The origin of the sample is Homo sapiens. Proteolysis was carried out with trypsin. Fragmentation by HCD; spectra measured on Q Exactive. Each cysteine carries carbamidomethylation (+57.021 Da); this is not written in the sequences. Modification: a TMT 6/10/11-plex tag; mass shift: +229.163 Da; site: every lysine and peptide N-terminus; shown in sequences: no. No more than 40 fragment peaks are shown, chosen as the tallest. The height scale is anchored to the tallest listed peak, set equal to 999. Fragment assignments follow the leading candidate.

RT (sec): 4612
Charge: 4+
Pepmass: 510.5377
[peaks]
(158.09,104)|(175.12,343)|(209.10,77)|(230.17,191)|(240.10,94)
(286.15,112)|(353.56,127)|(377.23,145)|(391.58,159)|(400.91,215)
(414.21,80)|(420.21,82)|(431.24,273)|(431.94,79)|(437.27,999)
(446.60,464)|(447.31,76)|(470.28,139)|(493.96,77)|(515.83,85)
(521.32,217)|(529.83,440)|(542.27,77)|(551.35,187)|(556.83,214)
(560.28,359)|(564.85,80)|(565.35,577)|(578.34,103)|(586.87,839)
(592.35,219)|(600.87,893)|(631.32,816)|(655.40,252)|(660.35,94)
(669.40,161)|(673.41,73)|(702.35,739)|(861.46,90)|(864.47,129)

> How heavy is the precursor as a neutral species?
The m/z less the proton mass (1.00728), all multiplied by 4, is 2038.122 Da.

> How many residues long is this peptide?
Length: 13 residues.

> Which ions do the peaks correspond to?
y1 at 175.12; y3 at 431.24; y4 at 560.28; y5 at 631.32; y6 at 702.35; y7^2 at 420.21; b4^2 at 529.83; b4^3 at 353.56; b5^2 at 565.35; b5^3 at 377.23; b6^2 at 600.87; b6^3 at 400.91; b7^2 at 669.40; b7^3 at 446.60; b8^3 at 470.28; b9^3 at 493.96; y1-NH3 at 158.09; y2-NH3 at 286.15; y3-NH3 at 414.21; y4-H2O at 542.27; b4-NH3^2 at 521.32; b5-NH3^2 at 556.83; b6-NH3^2 at 592.35; int. AH at 209.10; cleaved tag at 230.17

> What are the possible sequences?
RKWEAAHAAEQQR - 99%

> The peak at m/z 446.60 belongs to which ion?
You are looking at b7^3 at m/z 446.60, which corresponds to the first 7 residues (RKWEAAH), charge 3+.

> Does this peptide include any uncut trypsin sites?
Total missed: 2 (after R1 and K2).

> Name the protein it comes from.
Isoform 2 of HLA class I histocompatibility antigen, A alpha chain (HLA-A, P04439-2), residues 169 to 181.

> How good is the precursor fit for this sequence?
The error is -0.5 ppm relative to the theoretical m/z of 510.5379.